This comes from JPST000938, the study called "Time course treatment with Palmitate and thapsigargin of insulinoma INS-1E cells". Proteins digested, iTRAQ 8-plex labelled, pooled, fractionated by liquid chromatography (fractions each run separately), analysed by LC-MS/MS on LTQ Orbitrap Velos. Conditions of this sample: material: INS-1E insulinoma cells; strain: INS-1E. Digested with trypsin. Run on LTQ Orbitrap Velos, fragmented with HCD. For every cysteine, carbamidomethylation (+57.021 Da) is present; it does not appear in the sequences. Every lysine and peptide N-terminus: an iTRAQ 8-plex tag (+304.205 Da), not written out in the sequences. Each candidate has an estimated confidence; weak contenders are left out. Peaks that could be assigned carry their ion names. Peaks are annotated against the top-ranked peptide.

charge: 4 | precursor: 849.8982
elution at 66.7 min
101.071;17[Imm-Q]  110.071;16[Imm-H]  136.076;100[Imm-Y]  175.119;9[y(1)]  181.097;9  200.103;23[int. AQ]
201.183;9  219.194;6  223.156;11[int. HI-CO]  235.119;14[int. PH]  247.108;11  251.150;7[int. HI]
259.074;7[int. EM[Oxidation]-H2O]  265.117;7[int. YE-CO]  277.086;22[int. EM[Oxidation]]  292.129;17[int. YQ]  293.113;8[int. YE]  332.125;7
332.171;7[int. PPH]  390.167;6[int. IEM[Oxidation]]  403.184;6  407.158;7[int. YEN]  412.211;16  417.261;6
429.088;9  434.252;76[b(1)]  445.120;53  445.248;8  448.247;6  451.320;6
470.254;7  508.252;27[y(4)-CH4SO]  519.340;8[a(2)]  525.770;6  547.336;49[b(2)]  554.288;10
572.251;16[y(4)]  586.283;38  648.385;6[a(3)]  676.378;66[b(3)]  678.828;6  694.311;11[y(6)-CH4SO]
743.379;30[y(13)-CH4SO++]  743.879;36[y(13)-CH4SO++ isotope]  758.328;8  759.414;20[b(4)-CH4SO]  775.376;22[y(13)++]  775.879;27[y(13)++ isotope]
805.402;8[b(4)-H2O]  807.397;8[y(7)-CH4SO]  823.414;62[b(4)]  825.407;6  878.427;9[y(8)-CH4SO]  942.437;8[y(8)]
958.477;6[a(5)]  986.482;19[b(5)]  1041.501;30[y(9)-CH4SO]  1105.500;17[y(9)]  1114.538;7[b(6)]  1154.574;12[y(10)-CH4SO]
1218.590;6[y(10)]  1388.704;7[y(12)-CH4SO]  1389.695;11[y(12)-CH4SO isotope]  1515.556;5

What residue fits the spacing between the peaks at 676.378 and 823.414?
Gap of 147.036 observed, consistent with residue mass 147.035 for methionine (M) with oxidation.

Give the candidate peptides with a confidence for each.
EIEM[Oxidation]YQGAAQYENPPHIYALADSM[Oxidation]YR
Posterior probability: 99%

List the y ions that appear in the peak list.
y1, y4, y8, y9, y10 and y13.

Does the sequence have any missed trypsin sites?
No missed cleavages.

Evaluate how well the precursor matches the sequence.
Against the calculated m/z of 849.9009, the error is -3.2 ppm.